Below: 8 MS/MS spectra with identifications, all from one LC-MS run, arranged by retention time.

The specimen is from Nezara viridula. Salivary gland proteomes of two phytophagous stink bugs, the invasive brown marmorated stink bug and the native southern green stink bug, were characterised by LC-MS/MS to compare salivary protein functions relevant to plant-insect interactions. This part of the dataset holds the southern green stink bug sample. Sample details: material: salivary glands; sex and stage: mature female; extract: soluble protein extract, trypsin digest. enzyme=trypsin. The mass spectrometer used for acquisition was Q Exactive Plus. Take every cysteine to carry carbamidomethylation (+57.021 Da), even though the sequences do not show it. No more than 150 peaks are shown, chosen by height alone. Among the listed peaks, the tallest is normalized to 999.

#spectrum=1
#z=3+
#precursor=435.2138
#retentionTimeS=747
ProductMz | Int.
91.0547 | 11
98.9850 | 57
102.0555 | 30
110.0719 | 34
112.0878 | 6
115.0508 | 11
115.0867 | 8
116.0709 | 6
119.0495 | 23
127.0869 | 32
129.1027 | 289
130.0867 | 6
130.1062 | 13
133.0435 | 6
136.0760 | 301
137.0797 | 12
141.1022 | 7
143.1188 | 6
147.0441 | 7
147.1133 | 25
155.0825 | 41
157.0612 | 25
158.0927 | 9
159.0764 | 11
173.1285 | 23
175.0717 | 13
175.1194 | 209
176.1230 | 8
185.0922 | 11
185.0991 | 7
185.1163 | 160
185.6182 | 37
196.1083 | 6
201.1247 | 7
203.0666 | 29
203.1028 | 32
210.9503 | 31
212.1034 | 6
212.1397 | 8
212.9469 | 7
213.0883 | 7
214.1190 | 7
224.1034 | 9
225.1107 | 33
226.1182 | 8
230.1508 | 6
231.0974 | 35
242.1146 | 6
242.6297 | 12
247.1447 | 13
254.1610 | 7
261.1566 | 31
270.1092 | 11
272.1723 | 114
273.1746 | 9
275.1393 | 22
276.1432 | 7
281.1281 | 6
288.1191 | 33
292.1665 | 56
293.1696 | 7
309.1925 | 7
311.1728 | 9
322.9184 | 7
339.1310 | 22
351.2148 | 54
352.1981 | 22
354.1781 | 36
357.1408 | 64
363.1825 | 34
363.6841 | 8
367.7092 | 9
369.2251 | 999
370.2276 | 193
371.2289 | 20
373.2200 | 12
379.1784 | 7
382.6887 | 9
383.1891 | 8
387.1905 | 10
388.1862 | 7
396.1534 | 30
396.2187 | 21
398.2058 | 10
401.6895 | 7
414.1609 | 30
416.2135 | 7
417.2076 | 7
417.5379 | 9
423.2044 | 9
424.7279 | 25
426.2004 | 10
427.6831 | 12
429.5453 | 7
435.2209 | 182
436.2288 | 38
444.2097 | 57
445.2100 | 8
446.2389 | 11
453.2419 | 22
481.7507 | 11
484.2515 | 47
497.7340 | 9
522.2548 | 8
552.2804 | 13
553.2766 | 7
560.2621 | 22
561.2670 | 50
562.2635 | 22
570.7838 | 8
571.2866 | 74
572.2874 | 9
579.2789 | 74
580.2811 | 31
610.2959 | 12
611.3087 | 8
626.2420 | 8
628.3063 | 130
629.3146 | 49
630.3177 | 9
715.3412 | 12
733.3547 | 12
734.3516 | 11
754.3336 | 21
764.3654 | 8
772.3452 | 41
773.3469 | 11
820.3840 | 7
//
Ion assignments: E immonium at 102.0555, R-NH3 immonium at 112.0878, internal GP-CO at 127.0869, Y immonium at 136.0760, Y immonium isotope at 137.0797, internal GP at 155.0825, y1-NH3+ at 158.0927, internal SD-CO at 175.0717, y1+ at 175.1194, y1+ isotope at 176.1230, internal DP-CO at 185.0922, y3++ at 185.1163, y3++ isotope at 185.6182, internal SD at 203.0666, internal TE-CO at 203.1028, internal GPG at 212.1034, internal KT-H2O at 212.1397, internal DP at 213.0883, internal PGS-H2O at 224.1034, internal KT at 230.1508, internal TE at 231.0974, internal PGS at 242.1146, y4++ at 242.6297, y2-H2O+ at 254.1610, internal TEG-H2O at 270.1092, y2+ at 272.1723, y2+ isotope at 273.1746, b2-NH3+ at 275.1393, b2-NH3+ isotope at 276.1432, internal TEG at 288.1191, b2+ at 292.1665, b2+ isotope at 293.1696, y3-H2O+ at 351.2148, y3-NH3+ at 352.1981, y7-H2O++ at 354.1781, internal PGSD at 357.1408, y7++ at 363.1825, y7++ isotope at 363.6841, y3+ at 369.2251, y3+ isotope at 370.2276, y3+ 2nd isotope at 371.2289, y8-H2O++ at 382.6887, y8-H2O++ isotope at 383.1891, b8-H2O++ at 401.6895, internal KTEG at 416.2135, y4+ at 484.2515, y10-H2O++ at 497.7340, b4+ at 522.2548, y5-H2O+ at 553.2766, b5-H2O+ at 561.2670, y11++ at 570.7838, y5+ at 571.2866, y5+ isotope at 572.2874, b5+ at 579.2789, b5+ isotope at 580.2811, y6-H2O+ at 610.2959, y6+ at 628.3063, y6+ isotope at 629.3146, y6+ 2nd isotope at 630.3177, b7-H2O+ at 715.3412, b7+ at 733.3547, b7+ isotope at 734.3516, y8-H2O+ at 764.3654, b8+ at 820.3840
Rank 1: YKTEGPGSDPPR
How sure: 0.98
Intensity explained: 69%

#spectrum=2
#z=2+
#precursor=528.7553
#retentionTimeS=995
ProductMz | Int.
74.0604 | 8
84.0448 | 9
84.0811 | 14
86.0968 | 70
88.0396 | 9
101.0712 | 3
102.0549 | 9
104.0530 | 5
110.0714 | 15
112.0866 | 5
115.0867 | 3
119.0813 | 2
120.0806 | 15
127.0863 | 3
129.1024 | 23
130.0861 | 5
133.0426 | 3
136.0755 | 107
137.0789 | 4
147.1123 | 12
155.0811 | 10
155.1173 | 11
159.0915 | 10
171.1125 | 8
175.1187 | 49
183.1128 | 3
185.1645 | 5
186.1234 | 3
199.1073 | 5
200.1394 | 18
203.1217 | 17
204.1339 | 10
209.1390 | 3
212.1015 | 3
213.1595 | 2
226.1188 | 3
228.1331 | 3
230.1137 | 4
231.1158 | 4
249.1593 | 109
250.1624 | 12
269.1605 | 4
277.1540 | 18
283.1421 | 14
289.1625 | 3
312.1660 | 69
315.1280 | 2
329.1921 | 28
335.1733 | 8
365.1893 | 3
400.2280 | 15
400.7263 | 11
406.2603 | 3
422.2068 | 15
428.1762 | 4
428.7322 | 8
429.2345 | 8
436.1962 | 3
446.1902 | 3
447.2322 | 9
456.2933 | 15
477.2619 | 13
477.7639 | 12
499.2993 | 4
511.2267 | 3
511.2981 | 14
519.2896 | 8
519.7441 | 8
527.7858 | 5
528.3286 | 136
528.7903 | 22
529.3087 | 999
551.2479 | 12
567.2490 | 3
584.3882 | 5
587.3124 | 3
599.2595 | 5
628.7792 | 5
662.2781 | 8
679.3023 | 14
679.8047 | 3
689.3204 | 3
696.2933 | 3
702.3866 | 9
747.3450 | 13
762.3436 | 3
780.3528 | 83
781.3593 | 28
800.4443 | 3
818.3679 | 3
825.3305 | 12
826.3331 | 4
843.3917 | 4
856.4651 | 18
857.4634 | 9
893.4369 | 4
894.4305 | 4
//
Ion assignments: T immonium at 74.0604, E-H2O immonium at 84.0448, K-NH3 immonium at 84.0811, L/I immonium at 86.0968, Q immonium at 101.0712, E immonium at 102.0549, M immonium at 104.0530, y1-H2O+ at 129.1024, y1-NH3+ at 130.0861, Y immonium at 136.0755, Y immonium isotope at 137.0789, y1+ at 147.1123, y2-H2O+ at 186.1234, y2+ at 204.1339, internal TQ-H2O at 212.1015, internal TQ at 230.1137, a2+ at 249.1593, a2+ isotope at 250.1624, b2+ at 277.1540, y3+ at 335.1733, y4+ at 422.2068, internal TQES at 446.1902, parent-H2O++ at 519.7441, y5+ at 551.2479, y6-NH3+ at 662.2781, y6+ at 679.3023, y7-H2O+ at 762.3436, y7+ at 780.3528, y7+ isotope at 781.3593, y8+ at 893.4369
Rank 1: YITQESMGK
How sure: 0.99
Intensity explained: 26%

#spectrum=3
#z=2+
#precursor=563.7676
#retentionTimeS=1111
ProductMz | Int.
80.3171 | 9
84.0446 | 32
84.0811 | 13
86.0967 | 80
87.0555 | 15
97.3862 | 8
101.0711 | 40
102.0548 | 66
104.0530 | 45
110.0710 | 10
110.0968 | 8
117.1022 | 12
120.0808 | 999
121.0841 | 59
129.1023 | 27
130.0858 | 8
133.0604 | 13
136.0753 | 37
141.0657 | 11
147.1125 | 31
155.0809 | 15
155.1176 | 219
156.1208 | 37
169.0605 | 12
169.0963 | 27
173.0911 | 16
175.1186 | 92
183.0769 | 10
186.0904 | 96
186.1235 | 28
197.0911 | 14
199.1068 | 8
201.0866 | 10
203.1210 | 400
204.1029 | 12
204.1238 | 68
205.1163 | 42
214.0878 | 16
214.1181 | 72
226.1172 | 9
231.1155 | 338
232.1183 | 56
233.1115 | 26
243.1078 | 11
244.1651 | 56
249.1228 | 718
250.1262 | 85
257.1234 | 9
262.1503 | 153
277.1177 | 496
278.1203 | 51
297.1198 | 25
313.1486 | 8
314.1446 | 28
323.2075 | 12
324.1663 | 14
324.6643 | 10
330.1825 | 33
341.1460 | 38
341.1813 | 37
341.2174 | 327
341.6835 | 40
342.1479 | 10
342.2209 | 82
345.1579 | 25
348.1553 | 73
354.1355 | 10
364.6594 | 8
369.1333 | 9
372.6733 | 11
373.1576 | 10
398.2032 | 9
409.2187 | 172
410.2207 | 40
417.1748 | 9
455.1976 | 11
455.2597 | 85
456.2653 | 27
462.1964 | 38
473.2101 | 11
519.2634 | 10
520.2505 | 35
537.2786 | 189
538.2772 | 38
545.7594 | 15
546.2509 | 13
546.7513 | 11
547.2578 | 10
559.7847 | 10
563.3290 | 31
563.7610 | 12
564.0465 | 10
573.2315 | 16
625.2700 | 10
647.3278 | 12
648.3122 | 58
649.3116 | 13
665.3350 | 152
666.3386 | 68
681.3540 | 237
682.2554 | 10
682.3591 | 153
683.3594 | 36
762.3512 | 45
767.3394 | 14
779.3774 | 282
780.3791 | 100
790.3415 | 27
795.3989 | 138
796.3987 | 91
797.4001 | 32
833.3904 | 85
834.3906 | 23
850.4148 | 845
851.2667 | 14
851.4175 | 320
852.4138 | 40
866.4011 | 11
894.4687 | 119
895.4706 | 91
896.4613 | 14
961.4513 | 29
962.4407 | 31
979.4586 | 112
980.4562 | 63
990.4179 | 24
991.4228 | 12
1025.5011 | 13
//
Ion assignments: E-H2O immonium at 84.0446, N immonium at 87.0555, Q immonium at 101.0711, E immonium at 102.0548, F immonium at 120.0808, F immonium isotope at 121.0841, internal EA-CO at 173.0911, y1+ at 175.1186, internal EA-H2O at 183.0769, internal EA at 201.0866, internal NQ at 243.1078, a2+ at 249.1228, a2+ isotope at 250.1262, internal QQ at 257.1234, y2+ at 262.1503, b2+ at 277.1177, b2+ isotope at 278.1203, internal ANQ at 314.1446, y5-H2O++ at 324.1663, b3+ at 348.1553, y3+ at 409.2187, y3+ isotope at 410.2207, b4+ at 462.1964, y4-H2O+ at 519.2634, y4-NH3+ at 520.2505, y4+ at 537.2786, y4+ isotope at 538.2772, b5-NH3+ at 573.2315, y5-H2O+ at 647.3278, y5-NH3+ at 648.3122, y5-NH3+ isotope at 649.3116, y5+ at 665.3350, y5+ isotope at 666.3386, y6-NH3+ at 762.3512, y6+ at 779.3774, y6+ isotope at 780.3791, y7-NH3+ at 833.3904, y7-NH3+ isotope at 834.3906, y7+ at 850.4148, y7+ isotope at 851.4175, y7+ 2nd isotope at 852.4138, y8-H2O+ at 961.4513, y8+ at 979.4586, y8+ isotope at 980.4562
Rank 1: FEANQQFSR
How sure: 0.99
Intensity explained: 60%
Probable co-eluting peptide: VMVNPENPPK/2 at m/z 562.79, with y1+ at 147.1125, b2+ at 231.1155, y2+ at 244.1651, b3+ at 330.1825, y3+ at 341.2174, y4+ at 455.2597, y6+ at 681.3540, y7+ at 795.3989, y8+ at 894.4687, y9+ at 1025.5011

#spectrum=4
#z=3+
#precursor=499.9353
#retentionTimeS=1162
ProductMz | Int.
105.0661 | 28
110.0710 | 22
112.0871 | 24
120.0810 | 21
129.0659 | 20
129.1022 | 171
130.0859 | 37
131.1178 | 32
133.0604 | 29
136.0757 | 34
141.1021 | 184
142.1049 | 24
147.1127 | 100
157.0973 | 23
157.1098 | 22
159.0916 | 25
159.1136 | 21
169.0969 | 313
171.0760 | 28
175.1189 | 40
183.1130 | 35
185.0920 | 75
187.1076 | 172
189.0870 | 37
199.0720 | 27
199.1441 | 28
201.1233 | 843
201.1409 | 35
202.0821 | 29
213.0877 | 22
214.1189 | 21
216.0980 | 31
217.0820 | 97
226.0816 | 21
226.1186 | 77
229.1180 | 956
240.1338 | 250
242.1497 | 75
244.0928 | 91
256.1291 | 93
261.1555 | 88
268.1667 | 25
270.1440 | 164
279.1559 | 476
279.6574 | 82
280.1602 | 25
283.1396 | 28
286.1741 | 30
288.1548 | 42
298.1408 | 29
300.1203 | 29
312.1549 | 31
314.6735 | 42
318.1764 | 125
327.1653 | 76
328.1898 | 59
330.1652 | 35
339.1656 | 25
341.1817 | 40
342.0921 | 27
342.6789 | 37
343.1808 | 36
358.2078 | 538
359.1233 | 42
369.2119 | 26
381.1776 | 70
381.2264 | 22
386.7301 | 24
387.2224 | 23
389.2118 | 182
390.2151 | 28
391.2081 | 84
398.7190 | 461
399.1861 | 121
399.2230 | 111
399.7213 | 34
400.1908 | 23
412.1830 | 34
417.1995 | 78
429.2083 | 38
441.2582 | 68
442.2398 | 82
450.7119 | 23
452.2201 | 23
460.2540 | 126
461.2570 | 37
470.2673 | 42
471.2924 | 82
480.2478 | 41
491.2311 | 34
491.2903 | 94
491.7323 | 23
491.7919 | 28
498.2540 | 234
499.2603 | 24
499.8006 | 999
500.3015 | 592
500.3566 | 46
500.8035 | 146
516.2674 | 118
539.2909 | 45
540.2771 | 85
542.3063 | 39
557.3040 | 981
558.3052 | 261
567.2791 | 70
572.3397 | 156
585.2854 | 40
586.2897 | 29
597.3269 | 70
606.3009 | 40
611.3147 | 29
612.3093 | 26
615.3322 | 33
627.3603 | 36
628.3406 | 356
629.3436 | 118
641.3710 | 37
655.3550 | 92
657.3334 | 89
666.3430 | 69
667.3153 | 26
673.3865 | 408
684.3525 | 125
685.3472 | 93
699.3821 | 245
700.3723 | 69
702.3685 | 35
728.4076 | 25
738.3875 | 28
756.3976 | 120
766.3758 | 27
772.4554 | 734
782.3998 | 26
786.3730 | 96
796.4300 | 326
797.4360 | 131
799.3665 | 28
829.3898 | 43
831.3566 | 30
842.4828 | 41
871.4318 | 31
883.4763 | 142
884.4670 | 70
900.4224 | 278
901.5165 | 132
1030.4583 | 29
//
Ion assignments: internal AG at 129.0659, y1-H2O+ at 129.1022, y1-NH3+ at 130.0859, internal PA-CO at 141.1021, internal PA-CO isotope at 142.1049, y1+ at 147.1127, internal SP-CO at 157.0973, internal SV-CO at 159.1136, internal PA at 169.0969, internal TS-H2O at 171.0760, internal SP at 185.0920, internal SV at 187.1076, internal TS at 189.0870, internal VV at 199.1441, a2+ at 201.1233, b2+ at 229.1180, internal PAA at 240.1338, internal SPA at 256.1291, y2+ at 261.1555, internal SVV-H2O at 268.1667, internal TSV-H2O at 270.1440, y6++ at 279.1559, y6++ isotope at 279.6574, y6++ 2nd isotope at 280.1602, internal SVV at 286.1741, internal TSV at 288.1548, b3-H2O+ at 312.1549, y7++ at 314.6735, y3+ at 318.1764, internal SPAA at 327.1653, b3+ at 330.1652, internal TSVV at 387.2224, y4+ at 389.2118, y13+++ at 390.2151, y9++ at 398.7190, b4-H2O+ at 399.1861, y9++ isotope at 399.2230, y9++ 2nd isotope at 399.7213, b4-H2O+ isotope at 400.1908, b4+ at 417.1995, y10++ at 442.2398, y5+ at 460.2540, y5+ isotope at 461.2570, b5-H2O+ at 498.2540, b5-H2O+ isotope at 499.2603, b5+ at 516.2674, y6-NH3+ at 540.2771, y6+ at 557.3040, y6+ isotope at 558.3052, b6-H2O+ at 597.3269, y7-NH3+ at 611.3147, b6+ at 615.3322, y7+ at 628.3406, y7+ isotope at 629.3436, b7-H2O+ at 684.3525, y8+ at 699.3821, b7+ at 702.3685, y9+ at 796.4300, y9+ isotope at 797.4360
Rank 1: VETSVVSPAAPAAGNK
How sure: 0.99
Intensity explained: 55%
Probable co-eluting peptide: VEVTTLPNK/2 at m/z 500.79, with y3+ at 358.2078, y4+ at 471.2924, y5+ at 572.3397, y6+ at 673.3865, y7+ at 772.4554

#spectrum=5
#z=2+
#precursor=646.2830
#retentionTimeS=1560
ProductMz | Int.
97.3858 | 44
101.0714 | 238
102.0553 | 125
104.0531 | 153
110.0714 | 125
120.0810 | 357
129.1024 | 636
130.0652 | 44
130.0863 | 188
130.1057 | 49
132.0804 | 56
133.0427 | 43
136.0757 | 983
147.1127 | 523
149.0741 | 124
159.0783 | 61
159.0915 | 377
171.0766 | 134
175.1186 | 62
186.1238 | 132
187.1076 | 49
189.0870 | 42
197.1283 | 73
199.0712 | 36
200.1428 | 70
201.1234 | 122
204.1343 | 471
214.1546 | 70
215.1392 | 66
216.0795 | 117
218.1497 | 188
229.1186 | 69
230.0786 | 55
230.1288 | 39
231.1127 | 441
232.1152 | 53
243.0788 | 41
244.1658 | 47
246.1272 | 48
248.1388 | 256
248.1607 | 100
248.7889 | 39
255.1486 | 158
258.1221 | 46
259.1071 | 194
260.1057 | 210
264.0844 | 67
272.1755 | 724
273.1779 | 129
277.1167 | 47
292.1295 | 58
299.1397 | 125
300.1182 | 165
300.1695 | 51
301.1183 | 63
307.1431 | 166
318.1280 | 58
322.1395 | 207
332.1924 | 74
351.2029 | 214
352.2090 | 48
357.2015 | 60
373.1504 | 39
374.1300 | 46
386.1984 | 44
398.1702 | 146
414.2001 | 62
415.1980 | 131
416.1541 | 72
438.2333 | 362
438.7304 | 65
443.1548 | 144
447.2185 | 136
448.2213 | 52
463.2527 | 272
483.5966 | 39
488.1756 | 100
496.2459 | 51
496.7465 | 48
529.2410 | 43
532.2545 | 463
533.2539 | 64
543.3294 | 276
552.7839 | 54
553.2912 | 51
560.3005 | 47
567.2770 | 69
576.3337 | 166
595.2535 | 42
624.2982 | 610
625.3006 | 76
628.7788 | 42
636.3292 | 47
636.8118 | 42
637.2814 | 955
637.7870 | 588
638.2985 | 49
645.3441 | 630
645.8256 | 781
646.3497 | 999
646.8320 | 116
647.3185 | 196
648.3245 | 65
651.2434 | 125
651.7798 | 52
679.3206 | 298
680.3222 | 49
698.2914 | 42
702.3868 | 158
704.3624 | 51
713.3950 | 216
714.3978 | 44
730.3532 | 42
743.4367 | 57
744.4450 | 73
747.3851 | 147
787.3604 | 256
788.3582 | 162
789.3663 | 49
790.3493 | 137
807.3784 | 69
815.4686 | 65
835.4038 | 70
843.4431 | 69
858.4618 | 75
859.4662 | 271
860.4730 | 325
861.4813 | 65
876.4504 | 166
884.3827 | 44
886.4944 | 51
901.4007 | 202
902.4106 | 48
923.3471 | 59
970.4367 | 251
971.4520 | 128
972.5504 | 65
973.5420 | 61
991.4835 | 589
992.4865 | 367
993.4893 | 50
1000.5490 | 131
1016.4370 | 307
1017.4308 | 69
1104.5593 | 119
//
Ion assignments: a1+ at 101.0714, E immonium at 102.0553, F immonium at 120.0810, y1-H2O+ at 129.1024, y1-NH3+ at 130.0863, y1-H2O+ isotope at 130.1057, Y immonium at 136.0757, y1+ at 147.1127, y2-H2O+ at 186.1238, y2-NH3+ at 187.1076, y2+ at 204.1343, a2+ at 248.1388, b2-H2O+ at 258.1221, b2-NH3+ at 259.1071, internal SFG at 292.1295, y3+ at 351.2029, y3+ isotope at 352.2090, b3-H2O+ at 373.1504, b3-NH3+ at 374.1300, y4+ at 438.2333, b4-NH3+ at 488.1756, y5+ at 567.2770, y6+ at 624.2982, y6+ isotope at 625.3006, parent-H2O++ at 637.2814, parent-H2O++ isotope at 637.7870, b5-NH3+ at 651.2434, y7+ at 787.3604, y7+ isotope at 788.3582, y7+ 2nd isotope at 789.3663, y8-NH3+ at 884.3827, y8+ at 901.4007, y8+ isotope at 902.4106, b8-H2O+ at 923.3471, y9+ at 1016.4370
Rank 1: QFDNYGESFGK
How sure: 0.99
Intensity explained: 36%
Probable co-eluting peptide: WIDYHISQTK/2 at m/z 645.83, with y2+ at 248.1607, b2+ at 300.1695, b3+ at 415.1980, y4+ at 463.2527, y5+ at 576.3337, y6+ at 713.3950, y7+ at 876.4504, y8+ at 991.4835

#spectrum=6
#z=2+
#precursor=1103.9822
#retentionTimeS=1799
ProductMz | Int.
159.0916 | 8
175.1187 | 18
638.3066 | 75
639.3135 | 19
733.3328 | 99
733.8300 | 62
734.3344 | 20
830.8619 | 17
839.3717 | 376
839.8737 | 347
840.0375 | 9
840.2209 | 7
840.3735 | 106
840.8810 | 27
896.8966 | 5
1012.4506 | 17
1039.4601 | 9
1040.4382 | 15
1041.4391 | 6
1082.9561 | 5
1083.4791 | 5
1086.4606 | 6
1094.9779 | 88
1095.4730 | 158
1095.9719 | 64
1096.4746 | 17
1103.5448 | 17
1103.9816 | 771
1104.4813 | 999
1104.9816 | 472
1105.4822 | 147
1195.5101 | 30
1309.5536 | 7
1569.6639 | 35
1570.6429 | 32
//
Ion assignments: W immonium at 159.0916, y1+ at 175.1187, y5+ at 638.3066, y5+ isotope at 639.3135, y14++ at 733.3328, y14++ isotope at 733.8300, y14++ 2nd isotope at 734.3344, y16-NH3++ at 830.8619, y16++ at 839.3717, y16++ isotope at 839.8737, y16++ 2nd isotope at 840.3735, y16++ 3rd isotope at 840.8810, y17++ at 896.8966, b8+ at 1012.4506, y19++ at 1039.4601, parent-H2O++ at 1094.9779, parent-NH3++ at 1095.4730, parent-NH3++ isotope at 1095.9719, parent-NH3++ 2nd isotope at 1096.4746, parent++ at 1103.9816, parent++ isotope at 1104.4813, parent++ 2nd isotope at 1104.9816, parent++ 3rd isotope at 1105.4822, y12+ at 1195.5101, y13+ at 1309.5536, b15+ at 1569.6639
Rank 1: EVWDPDRNPSSGGGDMQGFR
How sure: 0.90
Intensity explained: 97%

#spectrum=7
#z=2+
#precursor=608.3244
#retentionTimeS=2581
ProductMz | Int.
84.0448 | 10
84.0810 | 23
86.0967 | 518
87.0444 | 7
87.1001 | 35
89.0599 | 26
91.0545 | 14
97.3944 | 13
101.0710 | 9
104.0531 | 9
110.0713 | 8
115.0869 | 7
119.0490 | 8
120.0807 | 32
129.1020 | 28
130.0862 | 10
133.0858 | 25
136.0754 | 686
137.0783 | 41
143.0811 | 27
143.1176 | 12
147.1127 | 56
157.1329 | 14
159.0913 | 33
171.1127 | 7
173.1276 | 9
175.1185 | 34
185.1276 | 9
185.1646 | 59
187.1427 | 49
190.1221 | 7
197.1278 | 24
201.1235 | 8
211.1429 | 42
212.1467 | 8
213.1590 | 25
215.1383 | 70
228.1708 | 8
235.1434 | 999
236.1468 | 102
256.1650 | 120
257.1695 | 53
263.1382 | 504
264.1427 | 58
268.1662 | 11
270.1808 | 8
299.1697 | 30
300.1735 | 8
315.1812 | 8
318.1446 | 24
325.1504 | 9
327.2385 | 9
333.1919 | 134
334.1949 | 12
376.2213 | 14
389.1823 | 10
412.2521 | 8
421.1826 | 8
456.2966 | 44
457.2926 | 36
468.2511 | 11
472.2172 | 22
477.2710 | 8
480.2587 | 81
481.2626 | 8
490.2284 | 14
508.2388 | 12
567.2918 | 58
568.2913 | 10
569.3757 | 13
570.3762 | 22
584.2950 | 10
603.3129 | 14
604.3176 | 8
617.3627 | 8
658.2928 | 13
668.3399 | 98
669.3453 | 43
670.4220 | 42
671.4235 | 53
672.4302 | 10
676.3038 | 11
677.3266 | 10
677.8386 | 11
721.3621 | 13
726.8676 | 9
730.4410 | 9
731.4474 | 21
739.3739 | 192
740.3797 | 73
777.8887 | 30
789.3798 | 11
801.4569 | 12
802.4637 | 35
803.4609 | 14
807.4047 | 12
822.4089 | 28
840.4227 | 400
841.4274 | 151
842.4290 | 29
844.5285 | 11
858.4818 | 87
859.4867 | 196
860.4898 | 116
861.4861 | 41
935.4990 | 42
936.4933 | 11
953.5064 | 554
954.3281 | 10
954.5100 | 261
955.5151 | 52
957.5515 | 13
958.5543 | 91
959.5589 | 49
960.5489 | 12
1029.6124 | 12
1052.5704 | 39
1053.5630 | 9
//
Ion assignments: K-NH3 immonium at 84.0810, L/I immonium at 86.0967, L/I immonium isotope at 87.1001, F immonium at 120.0807, y1-H2O+ at 129.1020, y1-NH3+ at 130.0862, Y immonium at 136.0754, Y immonium isotope at 137.0783, y1+ at 147.1127, W immonium at 159.0913, internal VI-CO at 185.1646, internal IT-CO at 187.1427, internal IT-H2O at 197.1278, internal VI at 213.1590, internal IT at 215.1383, a2+ at 235.1434, a2+ isotope at 236.1468, b2+ at 263.1382, b2+ isotope at 264.1427, y2-H2O+ at 315.1812, y2+ at 333.1919, y2+ isotope at 334.1949, b3+ at 376.2213, internal SFW at 421.1826, y8-H2O++ at 468.2511, b4+ at 477.2710, y3+ at 480.2587, y3+ isotope at 481.2626, y4+ at 567.2918, y4+ isotope at 568.2913, y5+ at 668.3399, y5+ isotope at 669.3453, y6-H2O+ at 721.3621, y6+ at 739.3739, y6+ isotope at 740.3797, y7-H2O+ at 822.4089, y7+ at 840.4227, y7+ isotope at 841.4274, y7+ 2nd isotope at 842.4290, y8-H2O+ at 935.4990, y8+ at 953.5064, y8+ isotope at 954.5100, y8+ 2nd isotope at 955.5151, y9+ at 1052.5704
Rank 1: YVITATSFWK
How sure: 0.99
Intensity explained: 76%

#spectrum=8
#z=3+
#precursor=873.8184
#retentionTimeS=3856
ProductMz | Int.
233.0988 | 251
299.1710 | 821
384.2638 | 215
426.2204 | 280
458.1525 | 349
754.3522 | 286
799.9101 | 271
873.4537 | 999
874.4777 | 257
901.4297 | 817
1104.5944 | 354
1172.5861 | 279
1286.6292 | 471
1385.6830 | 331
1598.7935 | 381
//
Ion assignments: b3+ at 299.1710, y4+ at 426.2204, y7+ at 754.3522, y16++ at 799.9101, y8+ at 901.4297, y23++ at 1104.5944, y11+ at 1172.5861, y12+ at 1286.6292, y13+ at 1385.6830, y16+ at 1598.7935
Rank 1: IGQIGLGVALVGGVVNSALFNVDGGHR
How sure: 0.90
Intensity explained: 67%